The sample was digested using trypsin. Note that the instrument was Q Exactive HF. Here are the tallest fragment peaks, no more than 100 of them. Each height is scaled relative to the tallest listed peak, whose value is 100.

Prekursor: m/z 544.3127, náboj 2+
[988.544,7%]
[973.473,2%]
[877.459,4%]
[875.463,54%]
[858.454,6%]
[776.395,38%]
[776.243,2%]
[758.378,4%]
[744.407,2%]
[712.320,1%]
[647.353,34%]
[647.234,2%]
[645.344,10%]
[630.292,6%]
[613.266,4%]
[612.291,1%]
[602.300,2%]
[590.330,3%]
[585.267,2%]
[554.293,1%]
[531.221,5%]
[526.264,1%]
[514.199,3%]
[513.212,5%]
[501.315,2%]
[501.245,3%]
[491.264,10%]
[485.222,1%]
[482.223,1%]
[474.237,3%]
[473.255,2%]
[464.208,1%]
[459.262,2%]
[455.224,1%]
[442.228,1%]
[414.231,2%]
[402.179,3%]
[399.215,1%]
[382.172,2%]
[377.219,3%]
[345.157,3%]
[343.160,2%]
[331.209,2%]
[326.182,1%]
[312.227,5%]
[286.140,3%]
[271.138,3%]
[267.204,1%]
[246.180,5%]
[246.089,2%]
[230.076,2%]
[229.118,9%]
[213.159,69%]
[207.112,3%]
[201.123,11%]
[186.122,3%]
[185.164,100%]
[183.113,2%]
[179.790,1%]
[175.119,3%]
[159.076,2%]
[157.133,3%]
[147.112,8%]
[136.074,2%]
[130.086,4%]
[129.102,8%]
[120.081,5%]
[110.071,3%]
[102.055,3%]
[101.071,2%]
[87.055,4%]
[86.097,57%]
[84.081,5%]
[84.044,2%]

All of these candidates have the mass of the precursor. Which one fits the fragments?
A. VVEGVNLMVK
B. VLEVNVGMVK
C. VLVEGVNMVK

VLVEGVNMVK, labeled C.

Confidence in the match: firm
Labelled peaks: 147.11 -> y1 | 246.18 -> y2 | 377.22 -> y3 | 491.26 -> y4 | 590.33 -> y5 | 647.35 -> y6 | 776.40 -> y7 | 875.46 -> y8 | 988.54 -> y9 | 213.16 -> b2 | 312.23 -> b3 | 129.10 -> y1-H2O | 130.09 -> y1-NH3 | 473.26 -> y4-H2O | 474.24 -> y4-NH3 | 758.38 -> y7-H2O | 185.16 -> a2 | 201.12 -> internal VE-CO | 229.12 -> internal VE | 246.09 -> internal NM | 271.14 -> internal GVN | 286.14 -> internal VEG | 345.16 -> internal VNM | 402.18 -> internal GVNM | 84.04 -> imm. E-H2O | 84.08 -> imm. K-NH3 | 86.10 -> imm. L/I | 87.06 -> imm. N | 102.06 -> imm. E